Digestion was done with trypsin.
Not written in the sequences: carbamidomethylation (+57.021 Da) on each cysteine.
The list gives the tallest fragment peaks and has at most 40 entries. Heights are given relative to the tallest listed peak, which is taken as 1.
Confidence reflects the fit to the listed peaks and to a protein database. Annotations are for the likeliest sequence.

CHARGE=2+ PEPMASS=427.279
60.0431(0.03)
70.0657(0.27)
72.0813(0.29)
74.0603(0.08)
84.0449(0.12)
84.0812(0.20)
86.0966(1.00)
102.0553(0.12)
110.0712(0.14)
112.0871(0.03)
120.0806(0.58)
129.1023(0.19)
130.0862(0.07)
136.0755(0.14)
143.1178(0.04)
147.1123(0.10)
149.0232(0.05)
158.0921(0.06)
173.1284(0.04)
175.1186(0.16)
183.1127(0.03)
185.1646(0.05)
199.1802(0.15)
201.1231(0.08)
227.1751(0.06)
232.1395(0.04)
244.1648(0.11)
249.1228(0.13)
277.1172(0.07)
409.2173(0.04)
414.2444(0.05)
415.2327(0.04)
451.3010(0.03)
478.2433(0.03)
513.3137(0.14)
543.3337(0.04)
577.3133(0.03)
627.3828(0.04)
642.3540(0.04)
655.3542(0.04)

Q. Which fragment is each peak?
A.
imm L/I 86.0966
imm V 72.0813
imm P 70.0657
imm K-NH3 84.0812
y1-H2O 129.1023
a2 199.1802
y2 244.1648
y1 147.1123
y1-NH3 130.0862
b2 227.1751
y4 415.2327
y6 627.3828

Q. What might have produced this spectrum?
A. LLLVGNPK [very likely, 95%]

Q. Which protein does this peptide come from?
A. Tyrosine-protein kinase (A0A913KUT9), residues 193 to 200 (not unique: other genes encoding it, 1).